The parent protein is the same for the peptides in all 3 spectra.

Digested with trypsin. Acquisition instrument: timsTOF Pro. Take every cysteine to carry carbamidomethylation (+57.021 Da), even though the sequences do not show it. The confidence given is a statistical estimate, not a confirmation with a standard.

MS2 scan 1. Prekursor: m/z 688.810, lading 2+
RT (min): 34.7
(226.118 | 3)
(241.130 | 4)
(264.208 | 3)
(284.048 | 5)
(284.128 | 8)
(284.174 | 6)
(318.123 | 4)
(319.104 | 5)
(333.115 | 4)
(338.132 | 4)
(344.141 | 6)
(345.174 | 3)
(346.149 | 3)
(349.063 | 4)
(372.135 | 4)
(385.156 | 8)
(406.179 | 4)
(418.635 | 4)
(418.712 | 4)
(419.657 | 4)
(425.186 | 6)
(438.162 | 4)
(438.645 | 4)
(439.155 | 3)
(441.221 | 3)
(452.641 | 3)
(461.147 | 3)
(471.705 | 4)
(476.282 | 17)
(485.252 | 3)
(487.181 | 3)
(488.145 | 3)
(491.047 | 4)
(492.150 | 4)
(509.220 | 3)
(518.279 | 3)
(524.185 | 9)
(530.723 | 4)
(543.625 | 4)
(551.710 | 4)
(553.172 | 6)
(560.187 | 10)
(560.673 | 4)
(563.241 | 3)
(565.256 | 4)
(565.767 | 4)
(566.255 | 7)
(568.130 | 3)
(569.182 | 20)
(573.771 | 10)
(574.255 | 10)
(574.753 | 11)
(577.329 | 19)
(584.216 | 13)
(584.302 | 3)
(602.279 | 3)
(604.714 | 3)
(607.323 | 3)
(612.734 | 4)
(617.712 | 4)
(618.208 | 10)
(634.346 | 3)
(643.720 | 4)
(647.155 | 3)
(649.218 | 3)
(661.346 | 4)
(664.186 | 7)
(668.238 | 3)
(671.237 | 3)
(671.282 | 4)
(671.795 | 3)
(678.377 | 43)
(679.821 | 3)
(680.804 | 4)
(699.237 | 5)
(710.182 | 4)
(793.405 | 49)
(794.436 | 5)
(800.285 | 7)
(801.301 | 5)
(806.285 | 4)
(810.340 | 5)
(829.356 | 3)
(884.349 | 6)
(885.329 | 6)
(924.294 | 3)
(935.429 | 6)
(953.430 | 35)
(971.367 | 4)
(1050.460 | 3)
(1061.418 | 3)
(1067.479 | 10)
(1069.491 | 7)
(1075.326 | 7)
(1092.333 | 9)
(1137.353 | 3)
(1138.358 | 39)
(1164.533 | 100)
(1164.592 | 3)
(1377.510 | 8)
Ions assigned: int(PNC) 372.14; y4 476.28; y10-H2O++ 573.77; y10-NH3++ 574.26; y10-NH3++ isotope 574.75; y5 577.33; b5 584.22; y6-NH3 661.35; y6 678.38; b6 699.24; y7 793.41; b7 800.29; y8-H2O 935.43; y8 953.43; y9-NH3 1050.46; y9 1067.48; y10 1164.53
Rank 1: [-17.0265]-QTPNCDTTSLTR
Conf.: very strong, 99%
Alternatives: none

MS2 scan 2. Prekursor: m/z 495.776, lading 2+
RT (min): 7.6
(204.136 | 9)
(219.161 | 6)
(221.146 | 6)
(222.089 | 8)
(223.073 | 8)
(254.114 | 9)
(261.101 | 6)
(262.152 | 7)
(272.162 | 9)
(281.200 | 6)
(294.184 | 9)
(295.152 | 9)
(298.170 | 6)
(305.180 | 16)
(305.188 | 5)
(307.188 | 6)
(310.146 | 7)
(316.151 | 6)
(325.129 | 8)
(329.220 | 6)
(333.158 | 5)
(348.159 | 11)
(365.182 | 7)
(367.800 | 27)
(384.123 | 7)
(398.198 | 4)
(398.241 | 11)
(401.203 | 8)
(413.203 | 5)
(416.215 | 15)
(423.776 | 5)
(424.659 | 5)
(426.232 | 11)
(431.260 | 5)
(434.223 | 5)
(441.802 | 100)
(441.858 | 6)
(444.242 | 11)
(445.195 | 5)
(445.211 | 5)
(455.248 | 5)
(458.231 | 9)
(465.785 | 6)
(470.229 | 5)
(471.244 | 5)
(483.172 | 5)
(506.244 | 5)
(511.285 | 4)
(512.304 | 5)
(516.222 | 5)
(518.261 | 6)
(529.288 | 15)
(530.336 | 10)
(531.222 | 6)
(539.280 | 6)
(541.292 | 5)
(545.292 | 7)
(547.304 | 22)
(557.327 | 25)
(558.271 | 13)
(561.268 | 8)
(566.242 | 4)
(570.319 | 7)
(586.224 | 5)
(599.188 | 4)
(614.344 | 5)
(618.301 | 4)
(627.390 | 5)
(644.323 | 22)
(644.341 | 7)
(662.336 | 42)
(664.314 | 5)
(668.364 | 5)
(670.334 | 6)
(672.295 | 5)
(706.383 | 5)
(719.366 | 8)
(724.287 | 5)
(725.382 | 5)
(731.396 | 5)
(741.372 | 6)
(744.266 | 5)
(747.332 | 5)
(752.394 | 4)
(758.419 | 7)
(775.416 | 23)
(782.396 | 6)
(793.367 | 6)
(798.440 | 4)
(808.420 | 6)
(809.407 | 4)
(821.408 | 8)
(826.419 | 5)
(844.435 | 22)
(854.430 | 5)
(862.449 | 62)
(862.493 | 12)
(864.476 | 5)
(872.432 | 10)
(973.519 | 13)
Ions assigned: y2 204.14; y3 305.18; int(SLD) 316.15; b3 329.22; int(LETG) 401.20; y4-H2O 416.22; b4-H2O 426.23; y4 434.22; b4 444.24; int(LDLE) 471.24; y5-H2O 529.29; y5 547.30; b5 557.33; y6-H2O 644.32; y6 662.34; b6-H2O 668.36; y7 775.42; b8-H2O 826.42; b8 844.44; y8 862.45
Rank 1: KSLDLETGK
Conf.: very strong, 99%
Alternatives: none

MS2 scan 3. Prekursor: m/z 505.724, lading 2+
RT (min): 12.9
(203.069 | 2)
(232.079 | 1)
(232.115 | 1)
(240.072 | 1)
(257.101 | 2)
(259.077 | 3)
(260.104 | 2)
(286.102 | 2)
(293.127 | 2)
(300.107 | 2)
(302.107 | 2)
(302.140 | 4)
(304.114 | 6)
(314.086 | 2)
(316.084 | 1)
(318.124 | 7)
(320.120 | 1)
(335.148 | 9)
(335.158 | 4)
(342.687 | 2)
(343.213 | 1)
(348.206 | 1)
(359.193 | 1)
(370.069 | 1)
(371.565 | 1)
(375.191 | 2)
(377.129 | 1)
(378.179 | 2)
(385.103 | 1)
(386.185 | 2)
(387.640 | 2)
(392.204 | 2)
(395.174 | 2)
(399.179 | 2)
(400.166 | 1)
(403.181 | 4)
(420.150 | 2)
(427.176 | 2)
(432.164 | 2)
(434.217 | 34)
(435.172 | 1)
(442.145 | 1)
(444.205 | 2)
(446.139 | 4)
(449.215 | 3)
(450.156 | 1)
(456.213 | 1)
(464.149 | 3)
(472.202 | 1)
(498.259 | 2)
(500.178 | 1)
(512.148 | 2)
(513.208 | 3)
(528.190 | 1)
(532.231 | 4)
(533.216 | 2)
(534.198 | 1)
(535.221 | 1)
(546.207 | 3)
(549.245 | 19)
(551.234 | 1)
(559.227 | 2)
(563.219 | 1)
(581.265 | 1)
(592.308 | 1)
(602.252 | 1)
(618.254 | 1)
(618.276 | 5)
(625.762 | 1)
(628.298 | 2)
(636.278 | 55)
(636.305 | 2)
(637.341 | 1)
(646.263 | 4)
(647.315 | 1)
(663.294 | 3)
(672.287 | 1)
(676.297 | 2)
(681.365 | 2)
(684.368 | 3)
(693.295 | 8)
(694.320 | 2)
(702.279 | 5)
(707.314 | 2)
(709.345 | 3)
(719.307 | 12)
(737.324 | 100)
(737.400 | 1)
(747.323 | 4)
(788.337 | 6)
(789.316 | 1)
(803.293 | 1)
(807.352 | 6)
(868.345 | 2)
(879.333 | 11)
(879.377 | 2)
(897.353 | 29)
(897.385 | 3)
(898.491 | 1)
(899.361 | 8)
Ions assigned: int(VC) 260.10; int(TSD-H2O) 286.10; int(TSD) 304.11; y2-NH3 318.12; y2 335.15; int(TSDV) 403.18; y3 434.22; y4 549.25; y5 636.28; b6 676.30; y6-H2O 719.31; y6 737.32; y7 897.35
Rank 1: LCTSDVCR
Conf.: very strong, 99%
Alternatives: none

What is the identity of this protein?
Complement C3-like (LOC116064053, A0A8D0AA77, Sander lucioperca).